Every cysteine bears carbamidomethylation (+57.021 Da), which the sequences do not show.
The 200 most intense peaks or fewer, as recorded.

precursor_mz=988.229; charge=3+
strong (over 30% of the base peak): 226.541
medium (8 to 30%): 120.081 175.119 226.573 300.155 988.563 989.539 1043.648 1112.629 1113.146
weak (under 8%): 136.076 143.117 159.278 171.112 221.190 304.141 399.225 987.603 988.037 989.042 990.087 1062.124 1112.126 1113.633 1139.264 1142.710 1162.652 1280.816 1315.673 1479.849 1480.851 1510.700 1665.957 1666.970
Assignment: GIEVLEVTGSNVVSVAEHVVMSILLLVR
How sure: high
Competing matches: -
Modifications: none | Measured neutral mass: 2961.665 Da
Matched peaks: 143.117 is a2 | 171.112 is b2 | 175.119 is y1 | 300.155 is b3 | 399.225 is b4 | 1043.648 is y9 | 1112.126 is y21++ | 1112.629 is y21++ isotope | 1142.710 is y10 | 1479.849 is y13 | 1480.851 is y13 isotope | 1665.957 is y15 | 1666.970 is y15 isotope

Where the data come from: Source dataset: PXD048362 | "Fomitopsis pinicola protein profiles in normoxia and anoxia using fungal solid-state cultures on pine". The sample is from Fomitopsis pinicola. enzyme=trypsin. The instrument used was Orbitrap Exploris 480.